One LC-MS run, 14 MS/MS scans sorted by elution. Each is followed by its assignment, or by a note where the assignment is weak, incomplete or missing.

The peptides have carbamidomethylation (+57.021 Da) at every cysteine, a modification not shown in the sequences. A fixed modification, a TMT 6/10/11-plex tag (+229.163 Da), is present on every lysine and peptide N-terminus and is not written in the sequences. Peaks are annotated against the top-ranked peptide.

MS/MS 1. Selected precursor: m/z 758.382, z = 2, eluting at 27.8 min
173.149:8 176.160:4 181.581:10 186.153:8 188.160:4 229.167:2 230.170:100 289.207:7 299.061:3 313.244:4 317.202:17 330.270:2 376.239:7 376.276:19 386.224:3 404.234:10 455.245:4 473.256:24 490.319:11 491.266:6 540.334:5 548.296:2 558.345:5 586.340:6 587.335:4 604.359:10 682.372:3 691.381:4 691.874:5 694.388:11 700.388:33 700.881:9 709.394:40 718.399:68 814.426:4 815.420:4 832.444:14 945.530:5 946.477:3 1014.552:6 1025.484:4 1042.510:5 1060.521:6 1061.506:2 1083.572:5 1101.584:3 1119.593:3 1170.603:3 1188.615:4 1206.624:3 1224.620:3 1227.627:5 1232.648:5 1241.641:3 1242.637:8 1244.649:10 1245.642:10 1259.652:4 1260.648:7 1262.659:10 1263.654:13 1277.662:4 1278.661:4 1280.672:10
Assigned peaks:
376.276	y(1)
490.319	y(2)
604.359	y(3)
718.399	y(4)
832.444	y(5)
945.530	y(6)
317.202	b(1)
404.234	b(2)
587.335	y(3)-NH3
815.420	y(5)-NH3
1014.552	y(7)-H3PO4
1101.584	y(8)-H3PO4
386.224	b(2)-H2O
473.256	b(3)-H3PO4
586.340	b(4)-H3PO4
700.388	b(5)-H3PO4
814.426	b(6)-H3PO4
1042.510	b(8)-H3PO4
289.207	a(1)
376.239	a(2)
709.394	precursor-H3PO4++
230.170	whole tag
Interpretation: SSS(ph)INNNNK (0.98)
Mods: phosphorylation on S3 | Chemical formula: C53[13C]8H105N16[15N]2O24P

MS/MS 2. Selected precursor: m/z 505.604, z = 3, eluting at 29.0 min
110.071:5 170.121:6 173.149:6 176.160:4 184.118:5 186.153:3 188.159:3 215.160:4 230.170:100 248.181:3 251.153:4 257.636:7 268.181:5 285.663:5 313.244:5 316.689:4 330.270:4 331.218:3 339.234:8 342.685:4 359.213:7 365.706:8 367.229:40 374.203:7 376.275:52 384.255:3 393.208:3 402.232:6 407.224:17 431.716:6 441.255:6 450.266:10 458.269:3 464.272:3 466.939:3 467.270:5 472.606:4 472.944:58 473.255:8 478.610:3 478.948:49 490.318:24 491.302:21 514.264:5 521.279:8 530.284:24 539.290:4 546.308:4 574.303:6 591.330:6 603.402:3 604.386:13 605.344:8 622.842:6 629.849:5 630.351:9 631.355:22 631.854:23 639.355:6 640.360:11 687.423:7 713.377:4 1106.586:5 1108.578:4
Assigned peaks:
376.275	y(1)
491.302	y(2)
604.386	y(3)
359.213	b(1)
473.255	b(2)
574.303	b(3)
365.706	b(4)++
687.423	y(4)-H3PO4
713.377	b(4)-NH3
407.224	b(5)-H3PO4++
521.279	b(7)-H3PO4++
331.218	a(1)
546.308	a(3)
472.944	precursor-H3PO4+++
230.170	whole tag
Interpretation: ENTRT(ph)IDK (0.95)
Mods: phosphorylation on T5 | Chemical formula: C55[13C]8H110N15[15N]2O23P

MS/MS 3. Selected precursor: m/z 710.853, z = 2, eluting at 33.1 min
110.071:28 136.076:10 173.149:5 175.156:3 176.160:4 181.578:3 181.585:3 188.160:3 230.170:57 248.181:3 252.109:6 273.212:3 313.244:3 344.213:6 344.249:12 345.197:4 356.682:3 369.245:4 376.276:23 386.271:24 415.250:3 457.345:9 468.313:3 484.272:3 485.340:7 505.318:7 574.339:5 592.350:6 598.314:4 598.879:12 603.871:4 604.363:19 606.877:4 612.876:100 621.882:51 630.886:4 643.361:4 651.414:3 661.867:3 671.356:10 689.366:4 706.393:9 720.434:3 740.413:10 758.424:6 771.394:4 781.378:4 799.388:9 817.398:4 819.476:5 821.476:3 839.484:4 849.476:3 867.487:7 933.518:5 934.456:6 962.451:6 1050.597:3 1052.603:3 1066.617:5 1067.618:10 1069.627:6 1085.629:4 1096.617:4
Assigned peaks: no ion series assigned
Interpretation: unassigned

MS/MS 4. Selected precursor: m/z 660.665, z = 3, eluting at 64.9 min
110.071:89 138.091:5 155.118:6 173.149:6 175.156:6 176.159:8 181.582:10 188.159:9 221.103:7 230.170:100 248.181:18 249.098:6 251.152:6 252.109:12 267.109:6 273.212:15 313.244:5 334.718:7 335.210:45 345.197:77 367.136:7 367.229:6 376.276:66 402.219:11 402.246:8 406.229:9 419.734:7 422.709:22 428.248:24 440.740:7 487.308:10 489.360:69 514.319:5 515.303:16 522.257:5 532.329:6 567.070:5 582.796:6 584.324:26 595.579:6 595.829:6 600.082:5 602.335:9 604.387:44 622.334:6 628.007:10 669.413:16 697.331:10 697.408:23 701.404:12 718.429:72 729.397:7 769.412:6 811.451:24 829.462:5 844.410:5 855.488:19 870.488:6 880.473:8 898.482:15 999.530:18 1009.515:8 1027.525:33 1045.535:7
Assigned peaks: no ion series assigned
Interpretation: unassigned

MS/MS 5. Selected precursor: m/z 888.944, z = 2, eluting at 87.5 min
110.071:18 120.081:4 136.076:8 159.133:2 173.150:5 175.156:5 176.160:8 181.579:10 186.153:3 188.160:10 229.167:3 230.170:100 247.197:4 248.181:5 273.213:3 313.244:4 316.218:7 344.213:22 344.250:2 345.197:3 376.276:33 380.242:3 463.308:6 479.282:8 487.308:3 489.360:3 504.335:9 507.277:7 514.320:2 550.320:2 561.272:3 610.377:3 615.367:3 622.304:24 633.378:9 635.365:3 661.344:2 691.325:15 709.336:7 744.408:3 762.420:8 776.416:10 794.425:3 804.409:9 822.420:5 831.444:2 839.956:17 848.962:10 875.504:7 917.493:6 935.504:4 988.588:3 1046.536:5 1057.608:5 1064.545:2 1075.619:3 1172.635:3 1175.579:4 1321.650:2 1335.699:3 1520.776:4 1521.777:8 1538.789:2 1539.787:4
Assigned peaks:
376.276	y(1)
504.335	y(2)
633.378	y(3)
762.420	y(4)
875.504	y(5)
988.588	y(6)
344.213	b(1)
507.277	b(2)
622.304	b(3)
487.308	y(2)-NH3
615.367	y(3)-H2O
744.408	y(4)-H2O
1057.608	y(7)-H3PO4
1172.635	y(8)-H3PO4
1335.699	y(9)-H3PO4
691.325	b(4)-H3PO4
804.409	b(5)-H3PO4
917.493	b(6)-H3PO4
1046.536	b(7)-H3PO4
1175.579	b(8)-H3PO4
316.218	a(1)
479.282	a(2)
839.956	precursor-H3PO4++
136.076	imm Y
230.170	whole tag
Interpretation: NYDS(ph)IIEEQK (0.99)
Mods: phosphorylation on S4 | Chemical formula: C69[13C]8H124N15[15N]2O28P

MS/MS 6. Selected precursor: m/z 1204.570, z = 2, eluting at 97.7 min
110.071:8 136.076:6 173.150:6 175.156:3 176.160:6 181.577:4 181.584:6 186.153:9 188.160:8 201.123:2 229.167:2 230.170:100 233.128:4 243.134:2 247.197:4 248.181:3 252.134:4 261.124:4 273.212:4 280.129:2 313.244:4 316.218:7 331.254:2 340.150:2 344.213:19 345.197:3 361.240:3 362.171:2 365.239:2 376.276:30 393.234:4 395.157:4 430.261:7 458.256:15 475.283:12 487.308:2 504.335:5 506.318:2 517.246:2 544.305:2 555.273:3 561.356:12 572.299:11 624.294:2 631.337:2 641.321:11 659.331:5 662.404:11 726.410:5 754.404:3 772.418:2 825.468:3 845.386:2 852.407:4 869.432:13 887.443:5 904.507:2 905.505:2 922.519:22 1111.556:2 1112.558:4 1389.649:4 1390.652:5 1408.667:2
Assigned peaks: no ion series assigned
Interpretation: not identified

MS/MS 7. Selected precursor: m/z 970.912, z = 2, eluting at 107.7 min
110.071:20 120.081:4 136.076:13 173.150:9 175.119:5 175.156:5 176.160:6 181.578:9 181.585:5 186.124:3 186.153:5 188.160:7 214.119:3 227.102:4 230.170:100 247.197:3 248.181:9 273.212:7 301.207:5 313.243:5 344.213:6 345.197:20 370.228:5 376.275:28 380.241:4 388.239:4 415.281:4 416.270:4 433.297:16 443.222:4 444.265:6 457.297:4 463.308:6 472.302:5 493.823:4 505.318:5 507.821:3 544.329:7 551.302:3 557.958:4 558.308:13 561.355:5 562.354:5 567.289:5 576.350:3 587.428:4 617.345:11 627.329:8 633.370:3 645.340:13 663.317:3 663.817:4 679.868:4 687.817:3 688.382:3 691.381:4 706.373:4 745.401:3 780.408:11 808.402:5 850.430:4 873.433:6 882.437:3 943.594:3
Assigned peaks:
376.275	y(1)
463.308	y(2)
301.207	b(1)
388.239	b(2)
551.302	b(3)
370.228	b(2)-H2O
882.437	b(5)-H2O
273.212	a(1)
136.076	imm Y
230.170	whole tag
Interpretation: ASYWYES(ph)S(ph)DSK (0.10) or ASYWY(ph)ES(ph)SDSK (0.10) or ASYWY(ph)ESS(ph)DSK (0.10)
Positional isomers that this scan does not fully resolve.

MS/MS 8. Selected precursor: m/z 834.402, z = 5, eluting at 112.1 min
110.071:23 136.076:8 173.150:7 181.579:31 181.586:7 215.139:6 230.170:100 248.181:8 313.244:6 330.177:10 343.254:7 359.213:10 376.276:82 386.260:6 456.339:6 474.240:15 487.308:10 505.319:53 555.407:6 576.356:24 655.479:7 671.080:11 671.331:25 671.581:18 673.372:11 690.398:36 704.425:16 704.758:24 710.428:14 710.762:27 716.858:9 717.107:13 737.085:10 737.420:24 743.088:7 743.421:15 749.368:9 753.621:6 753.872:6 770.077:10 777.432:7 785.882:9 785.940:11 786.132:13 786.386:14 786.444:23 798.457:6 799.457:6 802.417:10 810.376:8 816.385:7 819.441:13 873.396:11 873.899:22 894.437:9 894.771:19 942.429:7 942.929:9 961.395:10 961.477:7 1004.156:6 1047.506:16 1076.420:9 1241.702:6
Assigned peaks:
376.276	y(1)
505.319	y(2)
576.356	y(3)
690.398	y(4)
819.441	y(5)
359.213	b(1)
474.240	b(2)
961.395	b(6)
1076.420	b(7)
487.308	y(2)-H2O
673.372	y(4)-NH3
802.417	y(5)-NH3
873.396	b(11)-H3PO4++
798.457	int PKVED
110.071	imm H
230.170	whole tag
873.899	b(11)-H3PO4++ M+1
Interpretation: EDNEEDDNKT(ph)DHPKVEDVTEELENAEK (0.75) or EDNEEDDNKTDHPKVEDVT(ph)EELENAEK (0.10)
Positional isomers that this scan does not fully resolve.

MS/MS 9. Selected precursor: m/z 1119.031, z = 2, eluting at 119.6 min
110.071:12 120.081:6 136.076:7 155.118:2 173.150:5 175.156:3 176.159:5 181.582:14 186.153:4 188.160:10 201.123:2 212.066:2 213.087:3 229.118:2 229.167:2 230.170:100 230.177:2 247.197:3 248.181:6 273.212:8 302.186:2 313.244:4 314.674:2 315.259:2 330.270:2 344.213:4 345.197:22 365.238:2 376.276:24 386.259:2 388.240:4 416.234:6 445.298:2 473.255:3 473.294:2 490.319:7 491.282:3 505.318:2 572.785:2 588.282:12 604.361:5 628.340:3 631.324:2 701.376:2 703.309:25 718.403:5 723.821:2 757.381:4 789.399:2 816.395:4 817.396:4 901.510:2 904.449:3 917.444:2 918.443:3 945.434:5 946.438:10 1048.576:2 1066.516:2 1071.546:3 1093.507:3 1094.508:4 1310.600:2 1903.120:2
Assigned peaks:
376.276	y(1)
490.319	y(2)
604.361	y(3)
718.403	y(4)
345.197	b(1)
416.234	b(2)
473.255	b(3)
588.282	b(4)
703.309	b(5)
816.395	b(6)
945.434	b(7)
473.294	y(2)-NH3
701.376	y(4)-NH3
388.240	a(2)
917.444	a(7)
120.081	imm F
230.170	whole tag
817.396	b(6) M+1
Interpretation: DAGDDIEFFS(ph)INNNK (0.99)
Mods: phosphorylation on S10 | Chemical formula: C89[13C]8H148N21[15N]2O35P

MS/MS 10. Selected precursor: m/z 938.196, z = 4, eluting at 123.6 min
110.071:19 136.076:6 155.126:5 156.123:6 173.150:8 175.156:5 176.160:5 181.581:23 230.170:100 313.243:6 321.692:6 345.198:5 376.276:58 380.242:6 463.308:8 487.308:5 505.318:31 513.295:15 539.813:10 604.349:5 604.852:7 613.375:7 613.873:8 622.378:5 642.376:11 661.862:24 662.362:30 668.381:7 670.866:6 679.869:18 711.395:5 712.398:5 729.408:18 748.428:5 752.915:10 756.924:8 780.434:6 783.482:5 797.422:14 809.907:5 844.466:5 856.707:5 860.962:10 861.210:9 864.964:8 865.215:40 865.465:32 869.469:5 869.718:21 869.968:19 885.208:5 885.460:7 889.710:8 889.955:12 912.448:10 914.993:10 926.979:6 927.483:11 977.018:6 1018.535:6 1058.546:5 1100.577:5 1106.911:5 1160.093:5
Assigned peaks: no ion series assigned
Interpretation: not identified

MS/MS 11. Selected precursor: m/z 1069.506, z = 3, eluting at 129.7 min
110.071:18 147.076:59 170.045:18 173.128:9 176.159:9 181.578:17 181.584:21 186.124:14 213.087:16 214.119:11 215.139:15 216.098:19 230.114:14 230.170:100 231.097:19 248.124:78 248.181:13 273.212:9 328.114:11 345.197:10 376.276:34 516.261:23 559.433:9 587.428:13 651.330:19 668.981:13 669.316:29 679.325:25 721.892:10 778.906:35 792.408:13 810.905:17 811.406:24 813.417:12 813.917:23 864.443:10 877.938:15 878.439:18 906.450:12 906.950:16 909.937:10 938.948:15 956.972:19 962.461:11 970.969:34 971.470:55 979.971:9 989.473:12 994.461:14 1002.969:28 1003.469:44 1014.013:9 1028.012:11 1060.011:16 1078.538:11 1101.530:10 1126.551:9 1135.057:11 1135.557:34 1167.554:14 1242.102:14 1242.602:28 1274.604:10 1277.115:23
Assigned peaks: no ion series assigned
Interpretation: no confident match

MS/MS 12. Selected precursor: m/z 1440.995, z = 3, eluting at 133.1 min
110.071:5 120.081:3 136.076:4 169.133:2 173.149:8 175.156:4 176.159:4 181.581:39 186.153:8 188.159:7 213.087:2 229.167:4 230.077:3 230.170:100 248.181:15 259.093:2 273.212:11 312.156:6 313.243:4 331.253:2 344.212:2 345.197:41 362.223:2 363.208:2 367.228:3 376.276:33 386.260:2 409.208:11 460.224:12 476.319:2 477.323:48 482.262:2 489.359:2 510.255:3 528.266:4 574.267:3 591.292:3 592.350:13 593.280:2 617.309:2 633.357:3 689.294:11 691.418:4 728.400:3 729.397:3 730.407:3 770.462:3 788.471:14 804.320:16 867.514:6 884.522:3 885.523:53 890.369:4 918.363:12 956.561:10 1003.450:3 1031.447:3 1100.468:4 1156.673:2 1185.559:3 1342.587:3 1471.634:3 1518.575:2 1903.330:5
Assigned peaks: no ion series assigned
Interpretation: unidentified

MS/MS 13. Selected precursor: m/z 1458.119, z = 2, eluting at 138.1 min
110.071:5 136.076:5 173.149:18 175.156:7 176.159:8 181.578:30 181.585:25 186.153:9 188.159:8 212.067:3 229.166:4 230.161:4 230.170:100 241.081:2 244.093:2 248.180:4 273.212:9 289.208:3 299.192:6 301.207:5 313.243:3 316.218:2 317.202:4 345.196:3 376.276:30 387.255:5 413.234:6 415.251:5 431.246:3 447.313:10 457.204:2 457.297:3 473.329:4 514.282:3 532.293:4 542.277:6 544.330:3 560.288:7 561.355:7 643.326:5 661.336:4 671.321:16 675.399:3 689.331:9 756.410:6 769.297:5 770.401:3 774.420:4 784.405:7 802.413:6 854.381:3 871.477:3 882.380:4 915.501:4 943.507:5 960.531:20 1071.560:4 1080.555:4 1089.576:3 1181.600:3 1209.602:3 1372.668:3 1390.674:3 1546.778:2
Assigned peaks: no ion series assigned
Interpretation: no reliable match

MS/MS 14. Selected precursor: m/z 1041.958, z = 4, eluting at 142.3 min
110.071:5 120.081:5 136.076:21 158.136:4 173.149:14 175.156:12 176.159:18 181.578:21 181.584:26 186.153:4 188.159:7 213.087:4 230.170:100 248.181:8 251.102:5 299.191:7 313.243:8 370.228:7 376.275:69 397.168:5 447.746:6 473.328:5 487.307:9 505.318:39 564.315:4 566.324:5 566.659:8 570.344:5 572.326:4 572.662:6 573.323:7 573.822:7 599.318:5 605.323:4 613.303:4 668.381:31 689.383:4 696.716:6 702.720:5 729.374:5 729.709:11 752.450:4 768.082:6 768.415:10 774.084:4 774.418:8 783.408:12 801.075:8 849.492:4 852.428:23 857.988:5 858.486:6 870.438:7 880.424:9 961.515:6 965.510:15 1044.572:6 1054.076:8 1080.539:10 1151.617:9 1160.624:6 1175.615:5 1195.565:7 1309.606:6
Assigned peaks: no ion series assigned
Interpretation: unknown

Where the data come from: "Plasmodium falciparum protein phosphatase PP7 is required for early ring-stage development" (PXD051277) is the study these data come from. This one is from Plasmodium falciparum 3D7. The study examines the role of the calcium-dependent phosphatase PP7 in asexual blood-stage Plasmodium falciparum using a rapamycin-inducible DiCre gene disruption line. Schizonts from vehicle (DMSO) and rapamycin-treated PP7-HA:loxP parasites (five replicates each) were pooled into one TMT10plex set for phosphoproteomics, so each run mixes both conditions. Sample details: strain: 3D7 DiCre PP7-HA:loxP; material: schizonts (saponin-lysed parasite pellet); medium: RPMI 1640 with Albumax II in human erythrocytes; extract: SMOAC phosphopeptide enrichment, basic reversed-phase fractionation; tmt channels: vehicle (DMSO) vs rapamycin-induced PP7 disruption, 5 each; fraction: fraction 4. Protein cleavage by trypsin. For these measurements the instrument was Orbitrap Eclipse and fragmentation was done by HCD.